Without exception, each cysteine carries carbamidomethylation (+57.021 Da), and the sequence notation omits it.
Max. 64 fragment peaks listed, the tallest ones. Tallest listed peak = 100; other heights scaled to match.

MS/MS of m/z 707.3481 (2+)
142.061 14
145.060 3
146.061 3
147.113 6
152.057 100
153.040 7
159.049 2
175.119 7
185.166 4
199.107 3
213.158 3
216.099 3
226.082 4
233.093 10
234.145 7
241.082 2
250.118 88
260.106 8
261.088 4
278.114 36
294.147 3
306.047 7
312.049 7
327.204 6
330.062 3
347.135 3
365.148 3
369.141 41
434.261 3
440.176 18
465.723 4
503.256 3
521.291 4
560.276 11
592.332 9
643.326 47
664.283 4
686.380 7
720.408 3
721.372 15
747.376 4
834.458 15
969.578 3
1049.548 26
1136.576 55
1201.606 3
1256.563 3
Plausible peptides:
  NYSSQLEASSLSK (prob. 99%)
Mods: none | Formula: C59H96N16O24 | Theoretical neutral mass: 1412.6783 Da | Precursor mass error: +2.3 ppm | Matched intensity: 48% | Bonds covered: 9 of 12 | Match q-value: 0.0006
Peak labels: a2 250.12 | y11 1136.58 | b2 278.11 | y10 1049.55 | y8 834.46 | y7 721.37 | y11-NH3++ 560.28 | y6 592.33 | b2-H2O 260.11 | y2 234.15 | y1 147.11 | b2-NH3 261.09 | y5 521.29 | b3-H2O 347.14 | b3 365.15 | int SQ 216.10 | y4 434.26

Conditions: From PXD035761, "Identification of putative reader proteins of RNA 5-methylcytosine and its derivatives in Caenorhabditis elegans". Source species: Caenorhabditis elegans. Sample conditions: material: whole worm lysate, RNA bait pulldown; time: gravid adult; medium: NGM plates with E. coli HB101. Peptides were produced with trypsin as the protease. Mass spectrometer used: Q Exactive. These are deconvoluted peaks, so an ion of higher charge, the precursor included, can appear at its 1+ m/z.